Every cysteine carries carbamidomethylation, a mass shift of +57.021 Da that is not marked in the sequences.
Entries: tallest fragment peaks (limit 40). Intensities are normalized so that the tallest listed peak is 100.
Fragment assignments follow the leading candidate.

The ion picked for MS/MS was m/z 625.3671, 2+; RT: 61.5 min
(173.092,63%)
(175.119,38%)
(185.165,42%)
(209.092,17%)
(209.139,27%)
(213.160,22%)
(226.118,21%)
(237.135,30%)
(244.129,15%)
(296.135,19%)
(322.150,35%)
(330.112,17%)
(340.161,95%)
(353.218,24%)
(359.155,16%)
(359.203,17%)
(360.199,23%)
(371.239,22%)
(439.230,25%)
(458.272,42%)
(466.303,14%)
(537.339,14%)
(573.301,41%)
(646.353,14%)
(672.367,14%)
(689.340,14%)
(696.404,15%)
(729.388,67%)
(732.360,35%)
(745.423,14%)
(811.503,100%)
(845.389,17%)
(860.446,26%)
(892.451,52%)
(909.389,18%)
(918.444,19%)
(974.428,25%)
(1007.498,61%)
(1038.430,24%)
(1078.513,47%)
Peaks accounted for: 811.503 = y8, 340.161 = b3 +TTH, 439.230 = b4 +V, 322.150 = b3-H2O, 353.218 = int(PAIA), 466.303 = int(PAIAL), 537.339 = int(PAIALA)
Rank 1: TTHVPAIALAQK (prob. 0.60) or anything else (prob. 0.40)
Likely also present: TAADYGVDVSPR/2 at m/z 625.80, with 173.092 = b2, 175.119 = y1, 244.129 = b3, 359.155 = b4, 359.203 = y3, 458.272 = y4, 573.301 = y5, 672.367 = y6, 729.388 = y7, 892.451 = y8, 1078.513 = y10

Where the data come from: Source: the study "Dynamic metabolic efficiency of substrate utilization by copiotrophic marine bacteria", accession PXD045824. The study covers Alteromonas macleodii and Ruegeria pomeroyi DSS-3. Sample conditions: strain: DSS-3; material: cells; medium: acetate. The digestion used trypsin. Recorded on Orbitrap Fusion.